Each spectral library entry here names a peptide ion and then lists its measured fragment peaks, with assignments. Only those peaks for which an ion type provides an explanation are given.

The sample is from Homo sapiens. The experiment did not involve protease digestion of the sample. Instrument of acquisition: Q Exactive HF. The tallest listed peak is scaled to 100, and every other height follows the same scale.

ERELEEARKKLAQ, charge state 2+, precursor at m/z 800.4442
791.929, int 100.0 p-NH3++
791.429, int 70.1 p-H2O++
735.931, int 23.9 y12++
727.418, int 13.4 b12++
786.376, int 9.9 b6
814.534, int 9.7 y7
657.327, int 9.6 b5
718.887, int 6.2 b12-NH3++
758.371, int 5.0 a6
147.076, int 5.0 y1
635.340, int 4.3 b10++
691.886, int 3.8 b11++
130.049, int 3.7 y1-NH3
269.127, int 3.6 b2-NH3
286.149, int 3.6 b2
1314.749, int 3.4 y11
P(correct): 99%

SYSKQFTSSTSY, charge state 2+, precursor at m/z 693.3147
223.107, int 100.0 a2
269.113, int 63.2 y2
182.081, int 54.2 y1
136.075, int 41.6 Y immonium
251.102, int 32.5 b2
216.135, int 27.7 int SK
120.081, int 24.1 F immonium
189.087, int 21.2 int TS
171.077, int 21.0 int TS-H2O
147.076, int 15.5 int SS-CO
594.285, int 13.2 b5
175.071, int 10.7 int SS
741.355, int 10.7 b6
842.405, int 9.7 b7
161.093, int 8.5 int TS-CO
576.276, int 7.5 b5-H2O
198.124, int 7.2 int SK-H2O
456.216, int 6.9 b8-H2O++
824.393, int 6.3 b7-H2O
929.429, int 6.2 b8
1135.546, int 6.0 y10
101.072, int 5.9 Q immonium
370.157, int 5.7 y3
1099.502, int 5.1 b10-H2O
338.133, int 4.9 b3
998.446, int 4.6 b9-H2O
550.254, int 4.3 b10-H2O++
157.061, int 4.3 int SS-H2O
P(correct): 99%